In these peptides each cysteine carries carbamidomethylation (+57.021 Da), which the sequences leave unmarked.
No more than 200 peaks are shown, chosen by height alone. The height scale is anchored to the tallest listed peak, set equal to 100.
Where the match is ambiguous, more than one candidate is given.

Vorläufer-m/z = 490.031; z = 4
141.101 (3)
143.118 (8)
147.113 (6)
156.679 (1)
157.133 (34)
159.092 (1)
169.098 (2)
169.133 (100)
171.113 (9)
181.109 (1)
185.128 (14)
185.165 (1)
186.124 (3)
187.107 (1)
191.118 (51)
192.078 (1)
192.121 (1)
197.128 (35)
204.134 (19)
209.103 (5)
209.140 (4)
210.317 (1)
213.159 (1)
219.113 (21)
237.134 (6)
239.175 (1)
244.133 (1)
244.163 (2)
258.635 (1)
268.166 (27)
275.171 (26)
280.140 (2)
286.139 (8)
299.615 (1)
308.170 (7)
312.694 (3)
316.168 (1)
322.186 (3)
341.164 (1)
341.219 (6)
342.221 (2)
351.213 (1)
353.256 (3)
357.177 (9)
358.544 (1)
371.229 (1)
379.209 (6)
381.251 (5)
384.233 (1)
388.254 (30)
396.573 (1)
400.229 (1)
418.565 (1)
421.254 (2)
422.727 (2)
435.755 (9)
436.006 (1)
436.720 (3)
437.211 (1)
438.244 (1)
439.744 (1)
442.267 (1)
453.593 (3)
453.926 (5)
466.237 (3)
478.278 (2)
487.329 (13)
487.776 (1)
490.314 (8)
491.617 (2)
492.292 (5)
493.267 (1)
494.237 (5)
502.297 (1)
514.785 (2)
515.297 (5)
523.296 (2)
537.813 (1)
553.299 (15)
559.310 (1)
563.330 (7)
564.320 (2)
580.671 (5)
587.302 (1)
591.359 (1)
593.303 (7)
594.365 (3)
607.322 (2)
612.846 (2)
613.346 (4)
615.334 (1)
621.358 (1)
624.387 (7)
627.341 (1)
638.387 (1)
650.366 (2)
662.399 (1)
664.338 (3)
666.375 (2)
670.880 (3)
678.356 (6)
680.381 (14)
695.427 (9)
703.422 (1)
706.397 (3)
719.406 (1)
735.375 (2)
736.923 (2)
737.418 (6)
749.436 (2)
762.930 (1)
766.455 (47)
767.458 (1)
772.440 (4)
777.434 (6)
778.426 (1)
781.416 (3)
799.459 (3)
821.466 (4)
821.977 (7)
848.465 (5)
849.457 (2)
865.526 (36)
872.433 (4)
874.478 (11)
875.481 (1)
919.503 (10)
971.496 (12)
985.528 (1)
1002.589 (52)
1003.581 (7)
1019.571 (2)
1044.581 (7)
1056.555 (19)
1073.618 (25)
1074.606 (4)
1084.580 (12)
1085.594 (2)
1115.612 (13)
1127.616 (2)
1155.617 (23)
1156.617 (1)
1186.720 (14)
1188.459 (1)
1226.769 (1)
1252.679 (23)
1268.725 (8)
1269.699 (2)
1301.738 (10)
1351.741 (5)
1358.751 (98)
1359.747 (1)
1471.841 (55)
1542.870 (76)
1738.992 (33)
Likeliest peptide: FAPVALGDIAHVAAHVLAGK
Reliability: confident, 99%
Modifications: none
Calculated monoisotopic mass: 1956.0945 Da
Share of listed intensity explained: 73%
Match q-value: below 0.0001
Protein match: NmrA-like domain-containing protein (SMACR_07352, A0A8S8ZP32)
Species: Sordaria macrospora
Observed mass: 1956.095 Da
Peaks accounted for:
- y1, 147.113
- y2, 204.134
- y3, 275.171
- y4, 388.254
- y5, 487.329
- y5²⁺, 244.163
- y6, 624.387
- y6²⁺, 312.694
- y7, 695.427
- y8, 766.455
- y9, 865.526
- y10, 1002.589
- y11, 1073.618
- y11³⁺, 358.544
- y12, 1186.720
- y13, 1301.738
- y14, 1358.751
- y14³⁺, 453.593
- y15, 1471.841
- y16, 1542.870
- y17²⁺, 821.466
- y18, 1738.992
- b2, 219.113
- b3, 316.168
- y2-H2O, 186.124
- y2-NH3, 187.107
- y4-NH3, 371.229
- y8-NH3, 749.436
- y14-H2O²⁺, 670.880
- y16-H2O²⁺, 762.930
- a2, 191.118
- int(AP-CO), 141.101
- int(VA-CO), 143.118
- int(AL-CO), 157.133
- int(AP), 169.098
- int(PV-CO), 169.133
- int(VA), 171.113
- int(AH-CO), 181.109
- int(AL), 185.128
- int(VL-CO), 185.165
- int(PV), 197.128
- int(AH), 209.103
- int(HV-CO), 209.140
- int(VL), 213.159
- int(HV), 237.134
- int(APV), 268.166
- int(AAH), 280.140
- int(LGD), 286.139
- int(AHV), 308.170
- int(IAH), 322.186
- int(VALG), 341.219
- int(ALGD), 357.177
- int(AHVA), 379.209
- int(PVAL), 381.251
- int(IAHV), 421.254
- int(DIAH), 437.211
- int(PVALGD), 553.299
- a2+i, 192.121
- int(VALG)+i, 342.221
- y8+i, 767.458
- y14+i, 1359.747

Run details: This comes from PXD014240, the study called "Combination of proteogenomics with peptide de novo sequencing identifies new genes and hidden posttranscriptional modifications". Biological source: Sordaria macrospora. Conditions of this sample: strain: R19027 (wild type); genotype: wild type; genome: PRJNA391581; material: mycelium; time: 7 days; medium: BMM liquid medium; method: trypsin digestion, pH 8. The peptides result from digestion with trypsin.